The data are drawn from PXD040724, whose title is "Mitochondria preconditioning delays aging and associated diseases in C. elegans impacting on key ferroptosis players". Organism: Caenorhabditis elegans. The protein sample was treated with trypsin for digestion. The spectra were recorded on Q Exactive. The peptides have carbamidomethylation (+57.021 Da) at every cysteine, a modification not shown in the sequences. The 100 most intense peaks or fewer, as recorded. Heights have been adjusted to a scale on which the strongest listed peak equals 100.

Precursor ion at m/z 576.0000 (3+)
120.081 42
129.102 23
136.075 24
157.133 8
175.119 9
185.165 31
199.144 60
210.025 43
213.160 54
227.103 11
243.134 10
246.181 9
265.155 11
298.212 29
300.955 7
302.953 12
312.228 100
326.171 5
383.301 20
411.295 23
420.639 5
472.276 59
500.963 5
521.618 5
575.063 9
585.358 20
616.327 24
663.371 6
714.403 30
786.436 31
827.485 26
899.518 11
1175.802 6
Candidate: SKVDSVVAILEIPEVK
Assignment confidence: good
Competing matches: -
Mods: none
Chemical formula: C78H136N18O25
Calculated monoisotopic mass: 1724.9924 Da
Precursor error: -8.2 ppm
Intensity explained: 35%
Bonds covered: 7 of 15
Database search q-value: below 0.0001
From protein: Eukaryotic translation initiation factor 3 subunit E (eif-3.E, O61820)
Residues: 83-98
Measured neutral mass: 1724.978 Da
Peaks accounted for: 246.181 -> y2; 472.276 -> y4; 585.358 -> y5; 714.403 -> y6; 827.485 -> y7; 616.327 -> b6; 786.436 -> b8; 899.518 -> b9; 129.102 -> y1-H2O; 298.212 -> int AIL; 326.171 -> int PEV